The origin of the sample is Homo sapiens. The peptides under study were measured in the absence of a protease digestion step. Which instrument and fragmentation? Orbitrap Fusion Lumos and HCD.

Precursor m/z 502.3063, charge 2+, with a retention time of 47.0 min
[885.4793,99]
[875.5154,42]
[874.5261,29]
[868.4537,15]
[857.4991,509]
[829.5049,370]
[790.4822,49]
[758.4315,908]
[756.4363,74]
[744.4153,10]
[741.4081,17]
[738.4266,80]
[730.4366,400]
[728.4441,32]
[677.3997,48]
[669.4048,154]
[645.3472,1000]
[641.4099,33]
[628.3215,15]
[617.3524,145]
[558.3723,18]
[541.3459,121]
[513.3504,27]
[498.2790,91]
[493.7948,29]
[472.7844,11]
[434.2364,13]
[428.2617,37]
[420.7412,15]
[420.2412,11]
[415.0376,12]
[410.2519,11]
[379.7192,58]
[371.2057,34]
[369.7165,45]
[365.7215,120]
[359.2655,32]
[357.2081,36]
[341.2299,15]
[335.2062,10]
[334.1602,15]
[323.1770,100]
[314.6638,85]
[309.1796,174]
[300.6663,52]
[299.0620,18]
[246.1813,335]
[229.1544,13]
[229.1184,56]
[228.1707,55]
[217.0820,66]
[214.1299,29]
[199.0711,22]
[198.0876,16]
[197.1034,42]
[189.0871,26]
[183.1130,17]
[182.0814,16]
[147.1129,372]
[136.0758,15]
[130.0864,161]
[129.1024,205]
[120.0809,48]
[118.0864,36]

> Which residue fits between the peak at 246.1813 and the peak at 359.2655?
Observed 113.0842, residue mass 113.0841, matched to leucine or isoleucine (L/I).

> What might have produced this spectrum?
#1 GRIGNFIVK (confidence 0.99)

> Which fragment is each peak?
645.3472 (b6), 758.4315 (b7), 857.4991 (b8), 730.4366 (a7), 147.1129 (y1), 829.5049 (a8), 246.1813 (y2), 129.1024 (y1-H2O), 130.0864 (y1-NH3), 617.3524 (a6), 323.1770 (b6++), 498.2790 (b5), 314.6638 (b6-NH3++), 379.7192 (b7++), 228.1707 (y2-H2O), 790.4822 (y7), 677.3997 (y6), 120.0809 (F immonium), 197.1034 (b2-NH3), 371.2057 (b7-NH3++), 359.2655 (y3), 214.1299 (b2), 493.7948 (precursor-NH3++), 741.4081 (b7-NH3), 420.7412 (b8-NH3++), 628.3215 (b6-NH3), 229.1544 (y2-NH3)

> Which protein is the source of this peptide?
Sorbitol dehydrogenase (SORD, Q00796), residues 55 to 63.

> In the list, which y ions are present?
y1, y2, y3, y6 and y7.

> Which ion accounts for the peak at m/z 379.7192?
What appears at m/z 379.7192 is b7++, namely the first 7 residues (GRIGNFI), charge 2+.

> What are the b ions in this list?
b2, b5, b6, b7 and b8.